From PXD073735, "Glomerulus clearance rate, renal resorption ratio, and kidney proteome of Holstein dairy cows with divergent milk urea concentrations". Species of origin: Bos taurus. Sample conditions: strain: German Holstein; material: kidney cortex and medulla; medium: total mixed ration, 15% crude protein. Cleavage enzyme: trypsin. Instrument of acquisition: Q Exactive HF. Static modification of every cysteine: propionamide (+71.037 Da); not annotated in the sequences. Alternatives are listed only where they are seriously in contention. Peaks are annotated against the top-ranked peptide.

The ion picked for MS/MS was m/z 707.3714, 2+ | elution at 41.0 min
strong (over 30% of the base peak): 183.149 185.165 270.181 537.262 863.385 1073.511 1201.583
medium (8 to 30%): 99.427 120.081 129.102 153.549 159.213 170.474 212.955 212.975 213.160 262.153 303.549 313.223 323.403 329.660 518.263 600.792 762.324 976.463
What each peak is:
- y2 +SR, 262.153
- y4 +QQ, 518.263
- y6 +ED, 762.324
- y7 +T, 863.385
- y8 +L, 976.463
- y9 +P, 1073.511
- y9++, 537.262
- y11 +GA, 1201.583
- b2 +VL, 213.160
- b3 +G, 270.181
- a2, 185.165
Possible sequences: {"VLGAPLTEDQQSR": "99%"}
Elemental formula: C59H100N18O22; Mass error: +1.6 ppm; Matched intensity: 63%; Protein match: TRIO and F-actin binding protein (TRIOBP, F6RV75); Organism: Bos taurus